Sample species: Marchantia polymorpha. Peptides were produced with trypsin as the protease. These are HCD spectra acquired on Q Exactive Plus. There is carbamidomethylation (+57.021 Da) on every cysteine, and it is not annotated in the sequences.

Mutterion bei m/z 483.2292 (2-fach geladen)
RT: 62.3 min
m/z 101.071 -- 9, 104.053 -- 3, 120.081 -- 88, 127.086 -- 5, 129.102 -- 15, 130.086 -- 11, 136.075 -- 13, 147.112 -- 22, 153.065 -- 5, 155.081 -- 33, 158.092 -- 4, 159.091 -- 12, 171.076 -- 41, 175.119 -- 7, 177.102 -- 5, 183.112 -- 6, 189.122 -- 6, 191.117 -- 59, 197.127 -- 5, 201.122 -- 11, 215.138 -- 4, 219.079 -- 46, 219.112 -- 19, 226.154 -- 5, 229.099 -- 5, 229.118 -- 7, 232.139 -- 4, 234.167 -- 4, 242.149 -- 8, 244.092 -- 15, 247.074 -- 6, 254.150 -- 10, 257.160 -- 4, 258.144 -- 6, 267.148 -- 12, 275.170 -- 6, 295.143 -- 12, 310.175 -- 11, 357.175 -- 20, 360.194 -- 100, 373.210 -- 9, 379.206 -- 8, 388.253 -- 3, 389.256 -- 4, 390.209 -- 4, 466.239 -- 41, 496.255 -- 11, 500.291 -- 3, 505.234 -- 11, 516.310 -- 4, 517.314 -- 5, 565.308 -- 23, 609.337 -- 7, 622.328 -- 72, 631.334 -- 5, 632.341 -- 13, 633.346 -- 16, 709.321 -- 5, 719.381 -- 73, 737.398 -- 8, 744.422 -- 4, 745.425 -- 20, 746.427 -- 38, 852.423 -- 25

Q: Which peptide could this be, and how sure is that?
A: DMPGVSFGR (confidence 0.99)

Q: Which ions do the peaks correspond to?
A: 104.053 imm(M) | 120.081 imm(F) | 127.086 internal PG-CO | 155.081 internal PG | 158.092 y(1)-NH3 | 175.119 y(1) | 219.079 a(2) | 229.099 internal MP | 232.139 y(2) | 247.074 b(2) | 254.150 internal PGV | 360.194 y(7)²⁺ | 379.206 y(3) | 466.239 y(4) | 565.308 y(5) | 622.328 y(6) | 719.381 y(7)
Likely interfering peptide: AFLDQLQK/2 at m/z 481.77, with 147.112 y(1) | 219.112 b(2) | 275.170 y(2) | 388.253 y(3) | 516.310 y(4) | 631.334 y(5) | 744.422 y(6)